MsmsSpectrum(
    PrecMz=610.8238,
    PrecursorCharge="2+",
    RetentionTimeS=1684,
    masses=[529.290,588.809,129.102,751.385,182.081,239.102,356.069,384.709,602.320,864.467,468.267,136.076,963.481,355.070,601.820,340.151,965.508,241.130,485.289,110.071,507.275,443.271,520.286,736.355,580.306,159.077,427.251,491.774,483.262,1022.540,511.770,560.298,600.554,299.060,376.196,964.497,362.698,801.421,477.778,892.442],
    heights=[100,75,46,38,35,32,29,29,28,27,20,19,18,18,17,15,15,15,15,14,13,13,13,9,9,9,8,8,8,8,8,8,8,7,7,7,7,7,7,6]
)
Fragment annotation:
mz,ion
182.081,y1
239.102,y2
340.151,y3
736.355,y7
892.442,y8
963.481,y9
560.298,y10++
485.289,b4
384.709,b7++
491.774,b9++
520.286,b10++
241.130,b2-NH3
468.267,b4-NH3
751.385,b7-NH3
376.196,b7-NH3++
864.467,b8-NH3
965.508,b9-NH3
483.262,b9-NH3++
1022.540,b10-NH3
511.770,b10-NH3++
601.820,parent-H2O++
602.320,parent-NH3++
159.077,int TG
136.076,immonium Y
Candidate sequences:
  TRARPGEITGY (high)
Calculated monoisotopic mass: 1219.6309 Da
Matched intensity: 53%
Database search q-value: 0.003
Protein match: Myeloid-associated differentiation marker (MYADM, Q96S97)
Position in protein: 158-168
Neutral mass: 1219.633 Da
Residues whose order the peaks leave open: P5-E7

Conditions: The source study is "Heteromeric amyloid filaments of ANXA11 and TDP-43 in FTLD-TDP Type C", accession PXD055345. In terms of species, the sample is from Homo sapiens. Sample conditions: material: prefrontal cortex, sarkosyl-insoluble filament extract; clinical group: FTLD-TDP type C; extract: sarkosyl-insoluble, chymotrypsin digest; fraction: 4. Proteins were digested with chymotrypsin. Acquisition: HCD on Q Exactive Plus.